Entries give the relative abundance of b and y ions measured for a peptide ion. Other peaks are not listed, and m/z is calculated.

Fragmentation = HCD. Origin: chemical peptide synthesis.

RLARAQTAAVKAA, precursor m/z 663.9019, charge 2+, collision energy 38
```
289.1870 <24> [y3]
434.7592 <10> [b8^2]
470.2778 <32> [b9^2]
497.3307 <3> [b4]
519.8120 <16> [b10^2]
583.8594 <100> [b11^2]
619.3780 <16> [b12^2]
939.5483 <7> [b9]
1038.6167 <7> [b10]
1170.6953 <6> [y12]
```

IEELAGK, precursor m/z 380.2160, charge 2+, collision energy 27
```
147.1128 <4> [y1]
243.1339 <88> [b2]
275.1714 <63> [y3]
323.6740 <1> [y6^2]
372.1765 <22> [b3]
388.2554 <41> [y4]
485.2606 <2> [b4]
517.2980 <100> [y5]
646.3406 <91> [y6]
```

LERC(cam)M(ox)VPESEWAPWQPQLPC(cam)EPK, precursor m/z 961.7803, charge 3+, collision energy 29
```
147.1128 <2> [y1]
244.1656 <13> [y2]
373.2082 <1> [y3]
451.7148 <1> [b7^2]
484.7471 <13> [y8^2]
516.2361 <1> [b8^2]
533.2388 <3> [y4]
624.2734 <6> [b10^2]
630.2916 <53> [y5]
690.3425 <30> [y11^2]
706.3011 <2> [b5]
717.3130 <8> [b11^2]
725.8610 <6> [y12^2]
743.3756 <10> [y6]
752.8316 <14> [b12^2]
801.3580 <4> [b13^2]
805.3695 <18> [b6]
871.4342 <3> [y7]
894.3976 <2> [b14^2]
958.4269 <5> [b15^2]
968.4870 <100> [y8]
1031.4648 <4> [b8]
1096.5455 <10> [y9]
1118.4969 <3> [b9]
1127.5247 <2> [b18^2]
1247.5394 <15> [b10]
1282.6249 <7> [y10]
1379.6776 <37> [y11]
1433.6188 <6> [b11]
1450.7147 <5> [y12]
1504.6559 <34> [b12]
1915.8466 <2> [b15]
```

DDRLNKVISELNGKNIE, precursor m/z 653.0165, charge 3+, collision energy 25
```
148.0604 <99> [y1]
261.1445 <52> [y2]
371.6957 <14> [b6^2]
375.1874 <10> [y3]
421.2299 <92> [b7^2]
477.7720 <96> [b8^2]
500.2463 <7> [b4]
503.2824 <5> [y4]
521.2880 <20> [b9^2]
558.7984 <11> [y10^2]
560.3038 <59> [y5]
585.8093 <60> [b10^2]
614.2892 <21> [b5]
642.3513 <48> [b11^2]
674.3468 <80> [y6]
699.3728 <26> [b12^2]
727.8835 <12> [b13^2]
742.3842 <43> [b6]
787.4308 <45> [y7]
791.9310 <100> [b14^2]
841.4526 <34> [b7]
848.9525 <69> [b15^2]
905.4945 <79> [b16^2]
916.4734 <21> [y8]
954.5367 <9> [b8]
1003.5055 <71> [y9]
1116.5895 <31> [y10]
```

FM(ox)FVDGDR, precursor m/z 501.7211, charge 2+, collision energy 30
```
175.1190 <14> [y1]
295.1111 <28> [b2]
347.1674 <25> [y3]
428.1869 <5> [y7^2]
442.1795 <6> [b3]
462.1943 <22> [y4]
541.2479 <1> [b4]
561.2627 <25> [y5]
708.3311 <100> [y6]
855.3665 <7> [y7]
```

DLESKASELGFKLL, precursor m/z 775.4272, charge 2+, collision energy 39
```
132.1019 <6> [y1]
229.1183 <100> [b2]
245.1860 <18> [y2]
358.1609 <40> [b3]
366.1821 <1> [b7^2]
373.2809 <29> [y3]
445.1929 <14> [b4]
520.3494 <3> [y4]
573.2878 <5> [b5]
644.3250 <21> [b6]
690.4549 <2> [y6]
709.8799 <2> [b13^2]
731.3570 <7> [b7]
819.4974 <1> [y7]
860.3996 <8> [b8]
906.5295 <3> [y8]
973.4836 <2> [b9]
977.5666 <3> [y9]
1030.5051 <6> [b10]
1105.6616 <2> [y10]
1177.5735 <4> [b11]
1192.6936 <3> [y11]
1305.6685 <1> [b12]
1321.7362 <1> [y12]
```

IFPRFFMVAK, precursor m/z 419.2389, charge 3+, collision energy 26
```
147.1128 <13> [y1]
218.1499 <11> [y2]
261.1598 <7> [b2]
317.2183 <4> [y3]
498.2784 <100> [y8^2]
571.8126 <31> [y9^2]
898.4968 <1> [y7]
```

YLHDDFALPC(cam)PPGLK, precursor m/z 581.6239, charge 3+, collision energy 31
```
147.1128 <4> [y1]
256.1656 <1> [y5^2]
260.1969 <1> [y2]
317.2183 <2> [y3]
336.1809 <1> [y6^2]
384.7073 <63> [y7^2]
414.2136 <5> [b3]
414.2711 <10> [y4]
431.6901 <1> [b7^2]
441.2493 <3> [y8^2]
511.3239 <100> [y5]
529.2405 <4> [b4]
644.2675 <7> [b5]
671.3545 <17> [y6]
768.4073 <81> [y7]
791.3359 <20> [b6]
862.3730 <67> [b7]
881.4913 <2> [y8]
975.4570 <13> [b8]
```

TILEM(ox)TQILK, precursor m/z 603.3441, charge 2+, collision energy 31
```
147.1128 <13> [y1]
215.1390 <73> [b2]
260.1969 <11> [y2]
328.2231 <7> [b3]
373.2809 <7> [y3]
375.2149 <1> [y6^2]
439.7362 <3> [y7^2]
457.2657 <2> [b4]
496.2783 <18> [y8^2]
501.3395 <5> [y4]
552.8203 <2> [y9^2]
602.3872 <13> [y5]
604.3011 <1> [b5]
705.3488 <1> [b6]
749.4226 <30> [y6]
833.4073 <1> [b7]
878.4652 <45> [y7]
946.4914 <1> [b8]
991.5493 <100> [y8]
1104.6333 <1> [y9]
```

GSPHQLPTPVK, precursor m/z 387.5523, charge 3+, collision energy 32
```
145.0608 <39> [b2]
147.1128 <100> [y1]
172.1206 <4> [y3^2]
246.1812 <22> [y2]
271.1708 <7> [y5^2]
343.2340 <94> [y3]
444.2816 <47> [y4]
460.2716 <24> [y8^2]
508.7980 <10> [y9^2]
541.3344 <36> [y5]
620.3151 <10> [b6]
654.4185 <13> [y6]
782.4771 <11> [y7]
919.5359 <6> [y8]
```

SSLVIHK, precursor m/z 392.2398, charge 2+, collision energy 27
```
147.1128 <25> [y1]
175.0713 <49> [b2]
284.1717 <54> [y2]
288.1554 <16> [b3]
305.2078 <43> [y5^2]
348.7238 <32> [y6^2]
387.2238 <9> [b4]
397.2558 <46> [y3]
496.3242 <88> [y4]
609.4083 <100> [y5]
637.3668 <4> [b6]
696.4403 <22> [y6]
```

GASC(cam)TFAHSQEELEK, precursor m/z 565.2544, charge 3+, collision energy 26
```
129.0659 <14> [b2]
147.1128 <4> [y1]
216.0979 <6> [b3]
276.1554 <2> [y2]
376.1285 <1> [b4]
389.2395 <2> [y3]
431.7113 <1> [y7^2]
477.1762 <1> [b5]
500.2407 <6> [y8^2]
518.2820 <2> [y4]
535.7593 <8> [y9^2]
609.2935 <15> [y10^2]
624.2446 <1> [b6]
647.3246 <2> [y5]
653.2618 <1> [b12^2]
659.8173 <63> [y11^2]
739.8326 <40> [y12^2]
775.3832 <1> [y6]
783.3486 <100> [y13^2]
818.8672 <1> [y14^2]
862.4153 <6> [y7]
919.3727 <1> [b9]
999.4742 <3> [y8]
1070.5112 <2> [y9]
1217.5797 <1> [y10]
1318.6273 <1> [y11]
```

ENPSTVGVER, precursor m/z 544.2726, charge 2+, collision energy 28
```
175.1190 <3> [y1]
244.0928 <16> [b2]
280.1635 <1> [y5^2]
304.1616 <5> [y2]
330.6874 <1> [y6^2]
341.1456 <1> [b3]
374.2034 <1> [y7^2]
403.2299 <2> [y3]
422.7298 <100> [y8^2]
428.1776 <1> [b4]
460.2514 <38> [y4]
479.7513 <2> [y9^2]
529.2253 <1> [b5]
559.3198 <17> [y5]
628.2937 <1> [b6]
660.3675 <15> [y6]
685.3151 <1> [b7]
747.3995 <12> [y7]
844.4523 <43> [y8]
958.4952 <1> [y9]
```